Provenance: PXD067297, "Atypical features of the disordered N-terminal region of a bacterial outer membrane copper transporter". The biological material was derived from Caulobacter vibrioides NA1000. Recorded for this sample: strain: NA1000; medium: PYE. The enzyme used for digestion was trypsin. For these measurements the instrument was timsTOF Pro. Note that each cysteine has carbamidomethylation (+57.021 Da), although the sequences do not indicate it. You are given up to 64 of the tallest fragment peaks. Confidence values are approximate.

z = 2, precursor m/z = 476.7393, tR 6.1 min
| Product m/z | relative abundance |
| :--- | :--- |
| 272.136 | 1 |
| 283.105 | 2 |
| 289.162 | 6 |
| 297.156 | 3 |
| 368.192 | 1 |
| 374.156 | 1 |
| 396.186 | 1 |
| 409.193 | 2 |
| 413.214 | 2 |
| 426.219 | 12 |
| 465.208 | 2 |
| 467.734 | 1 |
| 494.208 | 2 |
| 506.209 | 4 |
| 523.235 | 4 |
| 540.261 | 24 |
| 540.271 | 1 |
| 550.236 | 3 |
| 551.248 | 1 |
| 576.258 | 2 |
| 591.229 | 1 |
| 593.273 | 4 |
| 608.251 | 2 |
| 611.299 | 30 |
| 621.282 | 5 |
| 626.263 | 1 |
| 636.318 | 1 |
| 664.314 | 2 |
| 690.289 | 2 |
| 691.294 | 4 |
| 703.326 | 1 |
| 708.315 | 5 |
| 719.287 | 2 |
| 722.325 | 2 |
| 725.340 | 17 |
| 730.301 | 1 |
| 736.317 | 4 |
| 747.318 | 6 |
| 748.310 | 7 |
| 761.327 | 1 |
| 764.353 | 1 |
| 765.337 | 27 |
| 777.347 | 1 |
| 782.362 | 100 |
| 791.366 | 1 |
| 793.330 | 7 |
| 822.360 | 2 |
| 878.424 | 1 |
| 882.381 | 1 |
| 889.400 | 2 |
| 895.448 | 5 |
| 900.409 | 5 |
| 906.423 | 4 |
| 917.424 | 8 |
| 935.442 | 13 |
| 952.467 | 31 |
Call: GIGNANHNR
Chance of being right: 0.99
PTMs: none; Molecular formula: C37H61N17O13; Error: +0.6 ppm; Backbone bonds with an ion: 7 of 8; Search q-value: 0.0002; Protein match: TonB dependent receptor (CCNA_03615, A0A0H3CDK2); Taxon: Caulobacter vibrioides; Neutral mass: 951.464 Da
Assigned peaks:
mz,ion
272.136,y2-NH3+
289.162,y2+
396.186,b5-NH3+
409.193,y3-NH3+
413.214,b5+
426.219,y3+
467.734,precursor-H2O++
523.235,y4-NH3+
540.261,y4+
611.299,y5+
636.318,a7+
664.314,b7+
708.315,y6-NH3+
725.340,y6+
761.327,b8-NH3+
765.337,y7-NH3+
782.362,y7+
878.424,y8-NH3+
895.448,y8+
952.467,precursor+